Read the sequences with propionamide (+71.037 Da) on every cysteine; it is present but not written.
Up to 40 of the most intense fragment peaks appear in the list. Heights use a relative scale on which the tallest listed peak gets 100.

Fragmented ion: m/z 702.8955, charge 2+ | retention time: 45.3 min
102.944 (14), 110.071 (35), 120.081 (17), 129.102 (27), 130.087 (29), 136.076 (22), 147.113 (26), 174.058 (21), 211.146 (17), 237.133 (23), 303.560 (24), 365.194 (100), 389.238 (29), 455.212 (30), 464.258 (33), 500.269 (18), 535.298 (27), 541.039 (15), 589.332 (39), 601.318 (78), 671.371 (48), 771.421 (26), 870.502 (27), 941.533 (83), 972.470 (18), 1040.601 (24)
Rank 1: LNHVAVAVPDLEK
Posterior probability: 0.99
PTMs: none | Calculated mass: 1403.7773 Da | Intensity explained: 77% | Protein match: Methylmalonyl-CoA epimerase, mitochondrial (MCEE, Q2KIZ3) | Position in protein: 47-59 | Species: Bos taurus | Precursor neutral mass: 1403.776 Da
Marked peaks:
- imm. H, 110.071
- y1-H2O, 129.102
- y1-NH3, 130.087
- y1, 147.113
- internal HV, 237.133
- b3, 365.194
- y3, 389.238
- internal PDLE, 455.212
- b4, 464.258
- b10-NH3++, 500.269
- b5, 535.298
- y11++, 589.332
- y5, 601.318
- y7, 771.421
- y8, 870.502
- y9, 941.533
- y10, 1040.601

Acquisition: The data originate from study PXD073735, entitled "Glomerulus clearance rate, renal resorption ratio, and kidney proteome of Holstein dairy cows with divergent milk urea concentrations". Species of origin: Bos taurus. The sample: strain: German Holstein; material: kidney cortex and medulla; medium: total mixed ration, 15% crude protein. The protein sample was treated with trypsin for digestion. MS/MS acquired on Q Exactive HF.